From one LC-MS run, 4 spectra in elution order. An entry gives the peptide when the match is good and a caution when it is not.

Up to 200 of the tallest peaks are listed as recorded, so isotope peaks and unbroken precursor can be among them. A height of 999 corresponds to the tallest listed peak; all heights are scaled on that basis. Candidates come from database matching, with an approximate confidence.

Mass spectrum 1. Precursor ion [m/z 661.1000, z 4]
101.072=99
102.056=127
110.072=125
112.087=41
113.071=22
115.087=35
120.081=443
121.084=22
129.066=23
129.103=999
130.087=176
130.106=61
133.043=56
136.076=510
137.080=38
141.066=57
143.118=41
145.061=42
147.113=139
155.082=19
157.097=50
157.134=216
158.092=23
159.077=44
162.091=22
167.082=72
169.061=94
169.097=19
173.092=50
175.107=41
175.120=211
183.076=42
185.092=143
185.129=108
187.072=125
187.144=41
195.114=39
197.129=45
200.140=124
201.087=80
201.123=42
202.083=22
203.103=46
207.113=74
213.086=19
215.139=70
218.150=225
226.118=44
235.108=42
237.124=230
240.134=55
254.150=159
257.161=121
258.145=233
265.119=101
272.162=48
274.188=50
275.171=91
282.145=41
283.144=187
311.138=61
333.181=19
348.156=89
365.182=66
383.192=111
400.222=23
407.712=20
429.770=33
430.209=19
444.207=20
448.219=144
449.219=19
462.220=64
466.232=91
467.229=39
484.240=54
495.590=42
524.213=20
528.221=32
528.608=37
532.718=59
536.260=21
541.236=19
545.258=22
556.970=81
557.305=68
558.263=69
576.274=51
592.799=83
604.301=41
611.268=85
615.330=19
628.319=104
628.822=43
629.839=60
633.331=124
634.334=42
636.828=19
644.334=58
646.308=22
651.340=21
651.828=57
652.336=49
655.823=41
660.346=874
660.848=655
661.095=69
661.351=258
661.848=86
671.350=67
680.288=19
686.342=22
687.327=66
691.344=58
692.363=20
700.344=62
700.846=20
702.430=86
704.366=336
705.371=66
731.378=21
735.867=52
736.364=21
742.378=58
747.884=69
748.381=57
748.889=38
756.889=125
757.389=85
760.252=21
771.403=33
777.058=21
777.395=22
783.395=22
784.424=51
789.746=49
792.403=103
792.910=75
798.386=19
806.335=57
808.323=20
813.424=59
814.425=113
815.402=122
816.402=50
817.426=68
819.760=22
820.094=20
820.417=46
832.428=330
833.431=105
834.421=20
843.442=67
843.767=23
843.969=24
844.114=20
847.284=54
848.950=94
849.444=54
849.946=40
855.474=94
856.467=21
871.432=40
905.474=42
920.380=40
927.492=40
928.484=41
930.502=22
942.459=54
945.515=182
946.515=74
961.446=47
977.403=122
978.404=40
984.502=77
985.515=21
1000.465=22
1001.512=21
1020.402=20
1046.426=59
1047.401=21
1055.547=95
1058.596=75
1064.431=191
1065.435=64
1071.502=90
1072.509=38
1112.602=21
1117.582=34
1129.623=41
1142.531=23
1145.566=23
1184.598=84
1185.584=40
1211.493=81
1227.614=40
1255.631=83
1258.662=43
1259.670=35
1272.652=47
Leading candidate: LAKERQEAEEAKEALLQASRDQK [high]
Peak labels:
  147.113 y1
  275.171 y2
  633.331 y5
  704.366 y6
  832.428 y7
  945.515 y8
  1058.596 y9
  1129.623 y10
  1258.662 y11
  629.839 y11++
  777.058 y20+++
  819.760 y21+++
  843.442 y22+++
  185.129 b2
  855.474 b7
  1055.547 b9
  1184.598 b10
  592.799 b10++
  1255.631 b11
  628.319 b11++
  692.363 b12++
  756.889 b13++
  792.403 b14++
  528.608 b14+++
  848.950 b15++
  789.746 b21+++
  129.103 y1-H2O
  130.087 y1-NH3
  257.161 y2-H2O
  258.145 y2-NH3
  814.425 y7-H2O
  815.402 y7-NH3
  407.712 y7-H2O++
  927.492 y8-H2O
  928.484 y8-NH3
  1112.602 y10-NH3
  747.884 b13-H2O++
  783.395 b14-H2O++
  157.134 a2
  400.222 internal-AKEA
  101.072 immonium Q
  102.056 immonium E
  112.087 immonium R-NH3
  130.106 y1-H2O isotope
  628.822 b11++ isotope
  634.334 y5 isotope
  705.371 y6 isotope
  748.381 b13-H2O++ isotope
  748.889 b13-H2O++ 2nd isotope
  757.389 b13++ isotope
  777.395 y20+++ isotope
  792.910 b14++ isotope
  816.402 y7-NH3 isotope
  820.094 y21+++ isotope
  833.431 y7 isotope
  849.444 b15++ isotope
  849.946 b15++ 2nd isotope
  946.515 y8 isotope
  1259.670 y11 isotope

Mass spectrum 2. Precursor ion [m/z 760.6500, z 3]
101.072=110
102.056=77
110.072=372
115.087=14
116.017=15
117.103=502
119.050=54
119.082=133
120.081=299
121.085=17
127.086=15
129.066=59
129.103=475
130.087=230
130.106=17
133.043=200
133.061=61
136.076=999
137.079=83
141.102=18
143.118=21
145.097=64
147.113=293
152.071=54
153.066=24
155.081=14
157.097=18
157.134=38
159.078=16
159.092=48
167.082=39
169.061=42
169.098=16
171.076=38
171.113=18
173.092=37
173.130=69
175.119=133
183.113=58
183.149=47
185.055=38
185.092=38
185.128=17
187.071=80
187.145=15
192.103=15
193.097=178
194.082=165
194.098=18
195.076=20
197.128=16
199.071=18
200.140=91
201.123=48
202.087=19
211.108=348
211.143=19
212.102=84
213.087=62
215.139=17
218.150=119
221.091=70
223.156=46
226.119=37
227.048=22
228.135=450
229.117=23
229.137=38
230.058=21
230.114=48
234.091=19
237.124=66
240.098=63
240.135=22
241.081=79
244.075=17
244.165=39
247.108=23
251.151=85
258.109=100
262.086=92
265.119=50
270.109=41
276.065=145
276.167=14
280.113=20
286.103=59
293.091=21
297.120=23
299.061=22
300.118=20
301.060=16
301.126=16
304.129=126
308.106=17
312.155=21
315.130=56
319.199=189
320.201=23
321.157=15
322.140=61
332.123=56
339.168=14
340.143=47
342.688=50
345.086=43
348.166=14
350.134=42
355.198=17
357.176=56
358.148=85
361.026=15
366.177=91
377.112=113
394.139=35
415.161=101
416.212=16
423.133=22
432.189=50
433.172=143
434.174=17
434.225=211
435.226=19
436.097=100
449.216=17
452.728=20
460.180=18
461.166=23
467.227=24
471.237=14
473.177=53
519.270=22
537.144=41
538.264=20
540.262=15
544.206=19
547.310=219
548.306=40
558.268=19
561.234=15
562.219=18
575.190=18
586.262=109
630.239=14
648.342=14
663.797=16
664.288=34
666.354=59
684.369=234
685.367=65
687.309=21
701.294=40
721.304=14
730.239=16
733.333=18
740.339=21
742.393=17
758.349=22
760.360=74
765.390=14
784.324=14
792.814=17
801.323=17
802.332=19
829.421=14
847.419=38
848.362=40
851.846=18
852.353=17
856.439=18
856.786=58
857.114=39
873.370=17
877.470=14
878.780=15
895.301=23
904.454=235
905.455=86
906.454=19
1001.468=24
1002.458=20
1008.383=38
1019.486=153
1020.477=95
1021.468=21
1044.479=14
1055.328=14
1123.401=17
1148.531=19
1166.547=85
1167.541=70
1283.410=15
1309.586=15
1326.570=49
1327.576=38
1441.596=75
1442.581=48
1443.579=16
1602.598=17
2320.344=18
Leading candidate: VQEGYTC[Carbamidomethyl]DC[Carbamidomethyl]FDGYHLDTAK with an M+1 precursor [fairly high]
Peak labels:
  147.113 y1
  218.150 y2
  319.199 y3
  434.225 y4
  547.310 y5
  684.369 y6
  342.688 y6++
  904.454 y8
  452.728 y8++
  1019.486 y9
  1166.547 y10
  1326.570 y11
  663.797 y11++
  1441.596 y12
  721.304 y12++
  801.323 y13++
  851.846 y14++
  228.135 b2
  357.176 b3
  129.103 y1-H2O
  130.087 y1-NH3
  201.123 y2-NH3
  416.212 y4-H2O
  666.354 y6-H2O
  829.421 y7-H2O
  1001.468 y9-H2O
  1002.458 y9-NH3
  1148.531 y10-H2O
  792.814 y13-NH3++
  211.108 b2-NH3
  339.168 b3-H2O
  200.140 a2
  145.097 internal-TA-CO
  155.081 internal-TA-H2O
  159.078 internal-EG-CO
  169.061 internal-EG-H2O
  173.092 internal-TA
  187.071 internal-EG
  193.097 internal-GY-CO
  221.091 internal-GY
  223.156 internal-HL-CO
  229.117 internal-LD
  230.114 internal-QE-CO
  234.091 internal-TC[Carbamidomethyl]-CO
  237.124 internal-YT-CO
  240.098 internal-QE-H2O
  244.075 internal-TC[Carbamidomethyl]-H2O
  247.108 internal-YT-H2O
  251.151 internal-HL
  258.109 internal-QE
  262.086 internal-TC[Carbamidomethyl]
  265.119 internal-YT
  276.065 internal-C[Carbamidomethyl]D
  280.113 internal-C[Carbamidomethyl]F-CO
  297.120 internal-QEG-H2O
  304.129 internal-GYT-H2O
  308.106 internal-C[Carbamidomethyl]F
  315.130 internal-QEG
  322.140 internal-GYT
  332.123 internal-EGY-H2O
  350.134 internal-EGY
  366.177 internal-HLD
  377.112 internal-TC[Carbamidomethyl]D
  423.133 internal-DC[Carbamidomethyl]F
  436.097 internal-C[Carbamidomethyl]DC[Carbamidomethyl]
  467.227 internal-HLDT
  471.237 internal-GYHL
  473.177 internal-DGYH
  537.144 internal-TC[Carbamidomethyl]DC[Carbamidomethyl]
  101.072 immonium Q
  102.056 immonium E
  110.072 immonium H
  120.081 immonium F
  133.043 immonium C(cam)
  136.076 immonium Y
  121.085 immonium F isotope
  130.106 y1-H2O isotope
  137.079 immonium Y isotope
  229.137 b2 isotope
  320.201 y3 isotope
  435.226 y4 isotope
  685.367 y6 isotope
  852.353 y14++ isotope
  905.455 y8 isotope
  906.454 y8 2nd isotope
  1167.541 y10 isotope
  1327.576 y11 isotope

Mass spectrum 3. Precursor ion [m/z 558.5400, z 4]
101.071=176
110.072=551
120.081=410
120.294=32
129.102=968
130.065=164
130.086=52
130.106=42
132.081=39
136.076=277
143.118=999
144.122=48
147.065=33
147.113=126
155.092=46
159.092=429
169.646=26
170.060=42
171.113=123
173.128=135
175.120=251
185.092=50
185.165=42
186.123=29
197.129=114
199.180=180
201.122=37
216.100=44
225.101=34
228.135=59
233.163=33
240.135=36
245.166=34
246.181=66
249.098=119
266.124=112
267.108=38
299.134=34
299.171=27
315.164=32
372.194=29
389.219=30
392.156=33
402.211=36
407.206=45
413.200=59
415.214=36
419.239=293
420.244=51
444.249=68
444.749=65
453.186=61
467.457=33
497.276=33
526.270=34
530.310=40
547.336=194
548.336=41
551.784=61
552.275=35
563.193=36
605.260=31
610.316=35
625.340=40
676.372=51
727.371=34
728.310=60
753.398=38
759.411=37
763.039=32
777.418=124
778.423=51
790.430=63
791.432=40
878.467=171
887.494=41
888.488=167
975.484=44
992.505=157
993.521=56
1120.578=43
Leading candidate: GIWEHQFLVQNTTEKPFR with an M+1 precursor [fairly high]
Peak labels:
  175.120 y1
  419.239 y3
  547.336 y4
  676.372 y5
  777.418 y6
  389.219 y6++
  878.467 y7
  992.505 y8
  1120.578 y9
  610.316 y10++
  171.113 b2
  727.371 b12++
  402.211 y3-NH3
  530.310 y4-NH3
  759.411 y6-H2O
  975.484 y8-NH3
  551.784 y9-H2O++
  552.275 y9-NH3++
  143.118 a2
  228.135 internal-VQ
  249.098 internal-EH-H2O
  266.124 internal-HQ
  267.108 internal-EH
  453.186 internal-WEH
  101.071 immonium Q
  110.072 immonium H
  120.081 immonium F
  159.092 immonium W
  144.122 a2 isotope
  420.244 y3 isotope
  548.336 y4 isotope
  778.423 y6 isotope

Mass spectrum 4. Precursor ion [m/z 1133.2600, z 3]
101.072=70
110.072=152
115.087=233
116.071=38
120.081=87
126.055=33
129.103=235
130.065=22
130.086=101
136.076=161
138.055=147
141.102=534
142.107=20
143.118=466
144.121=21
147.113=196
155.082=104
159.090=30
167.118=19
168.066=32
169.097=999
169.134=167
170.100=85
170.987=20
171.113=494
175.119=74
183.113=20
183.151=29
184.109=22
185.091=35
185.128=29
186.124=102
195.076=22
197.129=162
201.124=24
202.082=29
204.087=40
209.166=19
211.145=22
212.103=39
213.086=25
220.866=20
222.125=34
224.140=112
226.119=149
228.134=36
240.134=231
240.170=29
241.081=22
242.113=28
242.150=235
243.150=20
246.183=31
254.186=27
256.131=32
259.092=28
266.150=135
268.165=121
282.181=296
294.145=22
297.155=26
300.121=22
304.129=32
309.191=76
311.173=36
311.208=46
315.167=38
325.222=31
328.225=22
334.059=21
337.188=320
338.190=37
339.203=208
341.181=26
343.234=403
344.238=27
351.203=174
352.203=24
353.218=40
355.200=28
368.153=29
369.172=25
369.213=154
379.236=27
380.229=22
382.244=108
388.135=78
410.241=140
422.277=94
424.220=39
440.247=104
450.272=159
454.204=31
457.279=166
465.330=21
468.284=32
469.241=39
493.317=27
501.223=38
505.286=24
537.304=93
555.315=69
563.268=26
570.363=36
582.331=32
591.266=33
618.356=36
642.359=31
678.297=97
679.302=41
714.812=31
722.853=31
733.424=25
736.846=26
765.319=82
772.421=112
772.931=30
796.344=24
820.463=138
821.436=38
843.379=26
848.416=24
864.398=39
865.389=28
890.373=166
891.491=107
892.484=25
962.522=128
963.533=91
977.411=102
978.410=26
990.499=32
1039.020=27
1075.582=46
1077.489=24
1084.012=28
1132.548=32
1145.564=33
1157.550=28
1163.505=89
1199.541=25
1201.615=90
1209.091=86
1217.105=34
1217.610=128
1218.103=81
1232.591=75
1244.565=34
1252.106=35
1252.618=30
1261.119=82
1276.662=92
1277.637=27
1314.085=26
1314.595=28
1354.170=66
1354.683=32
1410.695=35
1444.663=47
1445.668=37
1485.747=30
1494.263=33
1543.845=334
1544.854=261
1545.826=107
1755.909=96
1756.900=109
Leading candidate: GIAPAPALSVSPQNN[Deamidated]HSPDPGLSNLAASYLNPVK [very low]; alternatively GIAPAPALSVSPQN[Deamidated]NHSPDPGLSNLAASYLNPVK [very low]; alternatively GIAPAPALSVSPQ[Deamidated]NNHSPDPGLSNLAASYLNPVK [very low]; alternatively GIAPAPALSVSPQNNHSPDPGLSNLAASYLNPVK with an M+1 precursor [very low]
Peak labels for the first candidate:
  147.113 y1
  246.183 y2
  343.234 y3
  457.279 y4
  570.363 y5
  733.424 y6
  820.463 y7
  891.491 y8
  962.522 y9
  1543.845 y15
  772.421 y15++
  1755.909 y17
  990.499 y19++
  1217.610 y23++
  1261.119 y24++
  1354.170 y26++
  1410.695 y27++
  171.113 b2
  242.150 b3
  339.203 b4
  410.241 b5
  129.103 y1-H2O
  130.086 y1-NH3
  325.222 y3-H2O
  440.247 y4-NH3
  821.436 y16-NH3++
  1039.020 y20-H2O++
  1209.091 y23-NH3++
  1252.106 y24-H2O++
  1485.747 y29-H2O++
  224.140 b3-H2O
  143.118 a2
  311.208 a4
  382.244 a5
  240.134 internal-APA
  266.150 internal-PAP
  268.165 internal-PGL
  282.181 internal-IAP
  297.155 internal-LSN-H2O
  300.121 internal-SPD
  311.173 internal-NPV
  315.167 internal-LSN
  337.188 internal-APAP
  353.218 internal-IAPA
  355.200 internal-PGLS
  369.213 internal-PALS
  450.272 internal-PAPAL
  468.284 internal-PALSV
  469.241 internal-PGLSN
  537.304 internal-PAPALS
  555.315 internal-PALSVS
  101.072 immonium Q
  110.072 immonium H
  136.076 immonium Y
  144.121 a2 isotope
  338.190 internal-APAP isotope
  344.238 y3 isotope
  963.533 y9 isotope
  1218.103 y23++ isotope
  1252.618 y24-H2O++ isotope
  1354.683 y26++ isotope
  1544.854 y15 isotope
  1756.900 y17 isotope

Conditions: The specimen is from Homo sapiens. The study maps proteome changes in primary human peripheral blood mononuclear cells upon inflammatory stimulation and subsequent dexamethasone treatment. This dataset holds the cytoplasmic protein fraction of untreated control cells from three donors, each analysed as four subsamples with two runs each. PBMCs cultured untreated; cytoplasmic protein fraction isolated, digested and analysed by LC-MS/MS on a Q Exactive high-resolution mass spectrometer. Sample conditions: material: peripheral blood mononuclear cells; treatment: untreated control; extract: cytoplasmic proteins; method: LC-MS/MS, Q Exactive. Digestion of the proteins employed trypsin. Peptide fragmentation: HCD.